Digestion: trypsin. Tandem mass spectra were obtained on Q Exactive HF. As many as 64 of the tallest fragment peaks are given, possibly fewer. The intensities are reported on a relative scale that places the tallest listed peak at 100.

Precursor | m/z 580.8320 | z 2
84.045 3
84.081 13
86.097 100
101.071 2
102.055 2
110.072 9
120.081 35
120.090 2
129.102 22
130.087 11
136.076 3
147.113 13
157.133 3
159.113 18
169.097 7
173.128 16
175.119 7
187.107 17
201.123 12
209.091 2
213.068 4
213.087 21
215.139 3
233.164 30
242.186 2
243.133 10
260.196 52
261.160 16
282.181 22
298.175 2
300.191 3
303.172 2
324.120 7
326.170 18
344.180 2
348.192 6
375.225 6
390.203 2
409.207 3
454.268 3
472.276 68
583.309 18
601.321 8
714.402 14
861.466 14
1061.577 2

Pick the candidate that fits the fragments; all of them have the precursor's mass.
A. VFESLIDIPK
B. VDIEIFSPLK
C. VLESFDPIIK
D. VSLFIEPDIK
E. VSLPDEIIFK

(D)
Matched ions (b and y): 3 for A, 3 for B, 3 for C, 10 for D and 5 for E.

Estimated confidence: high, 99%
Fragment assignments: immonium L/I 86.097, y4 472.276, y2 260.196, immonium F 120.081, int(LF-CO) 233.164, b3-H2O 282.181, y1-H2O 129.102, int(PD) 213.087, int(PDI) 326.170, y5-H2O 583.309, a2 159.113, b2 187.107, int(SL-CO) 173.128, int(LF) 261.160, y6 714.402, y7 861.466, y1 147.113, immonium K-NH3 84.081, int(SL) 201.123, y1-NH3 130.087, int(IE) 243.133, y5 601.321, b2-H2O 169.097, int(SLF) 348.192, y3 375.225, y4-H2O 454.268, int(IE-CO) 215.139, b3 300.191, immonium E-H2O 84.045, int(FIE) 390.203, y9 1061.577, y2-H2O 242.186, immonium E 102.055